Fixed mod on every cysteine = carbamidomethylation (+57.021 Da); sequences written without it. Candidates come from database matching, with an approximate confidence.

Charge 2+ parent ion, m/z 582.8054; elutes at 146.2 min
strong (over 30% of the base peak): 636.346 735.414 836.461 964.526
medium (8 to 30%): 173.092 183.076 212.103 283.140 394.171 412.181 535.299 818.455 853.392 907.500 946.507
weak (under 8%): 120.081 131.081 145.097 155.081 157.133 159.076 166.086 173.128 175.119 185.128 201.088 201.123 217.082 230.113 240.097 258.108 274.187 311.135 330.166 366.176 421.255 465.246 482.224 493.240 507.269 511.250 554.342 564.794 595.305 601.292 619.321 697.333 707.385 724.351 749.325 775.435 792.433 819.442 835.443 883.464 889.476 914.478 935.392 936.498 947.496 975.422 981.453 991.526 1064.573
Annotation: 175.119 (y1), 274.187 (y2), 421.255 (y3), 535.299 (y4), 636.346 (y5), 735.414 (y6), 836.461 (y7), 907.500 (y8), 964.526 (y9), 201.088 (b2), 258.108 (b3), 619.321 (y5-NH3), 818.455 (y7-H2O), 819.442 (y7-NH3), 946.507 (y9-H2O), 947.496 (y9-NH3), 183.076 (b2-H2O), 240.097 (b3-H2O), 311.135 (b4-H2O), 412.181 (b5-H2O), 511.250 (b6-H2O), 173.092 (a2), 230.113 (a3), 173.128 (int(TV-CO)), 201.123 (int(TV)), 120.081 (immonium F)
Candidate: EAGATVTNFVR - 99%
Mods: none; Error: +2.4 ppm; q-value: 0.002; Organism: Schaalia odontolytica; Precursor neutral mass: 1163.596 Da

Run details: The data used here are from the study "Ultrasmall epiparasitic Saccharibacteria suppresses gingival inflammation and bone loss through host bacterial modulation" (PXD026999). Sample species: Schaalia odontolytica. Recorded for this sample: material: cell wall; medium: brain heart infusion (BHI) broth; time: 24 h growth; extract: mutanolysin-released cell wall proteins. The proteins were cleaved with trypsin. Run on Orbitrap Fusion.